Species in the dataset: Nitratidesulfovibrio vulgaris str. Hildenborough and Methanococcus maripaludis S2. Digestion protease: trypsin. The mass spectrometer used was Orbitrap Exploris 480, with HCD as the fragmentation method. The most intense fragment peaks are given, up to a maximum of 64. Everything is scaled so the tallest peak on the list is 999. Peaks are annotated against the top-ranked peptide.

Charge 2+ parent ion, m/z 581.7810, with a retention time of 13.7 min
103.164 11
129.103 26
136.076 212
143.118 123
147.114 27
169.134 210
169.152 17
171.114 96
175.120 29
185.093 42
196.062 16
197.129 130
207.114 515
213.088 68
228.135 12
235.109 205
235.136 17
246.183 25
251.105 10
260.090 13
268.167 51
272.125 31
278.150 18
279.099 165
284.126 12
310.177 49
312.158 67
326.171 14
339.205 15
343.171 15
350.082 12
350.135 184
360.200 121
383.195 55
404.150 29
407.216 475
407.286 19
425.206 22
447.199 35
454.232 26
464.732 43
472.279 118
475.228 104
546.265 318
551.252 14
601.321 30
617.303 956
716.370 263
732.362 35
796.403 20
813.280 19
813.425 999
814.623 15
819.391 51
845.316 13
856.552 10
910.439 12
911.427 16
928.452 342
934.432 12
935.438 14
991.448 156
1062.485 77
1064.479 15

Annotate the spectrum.
ion	m/z
y(1) +R	175.120
y(3) +NA	360.200
y(4) +D	475.228
y(7) +VAA	716.370
y(8) +P	813.425
y(8)^2	407.216
y(9) +D	928.452
y(9)^2	464.732
b(2) +AY	235.109
b(3) +D	350.135
y(3)-NH3	343.171
y(8)-NH3	796.403
y(9)-H2O	910.439
y(9)-NH3	911.427
a(2)	207.114
int. VA-CO	143.118
int. PV-CO	169.134
int. VA	171.114
int. DP-CO	185.093
int. PV	197.129
int. DP	213.088
int. YD-CO	251.105
int. PVA	268.167
int. YD	279.099
int. DPV	312.158
int. PVAA	339.205
int. DPVA	383.195
int. PVAAD	454.232
immonium Y	136.076

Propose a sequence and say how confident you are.
AYDPVAADNAR [99%]

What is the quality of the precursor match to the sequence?
The computed m/z is 581.7780; the error is therefore +5.2 ppm.

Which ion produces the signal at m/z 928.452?
The annotation at m/z 928.452 is y(9), which stands for the last 9 residues (DPVAADNAR), charge 1+.

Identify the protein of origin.
UDP-glucose 6-dehydrogenase (ugd, Q72AT3, Nitratidesulfovibrio vulgaris), residues 356 to 366.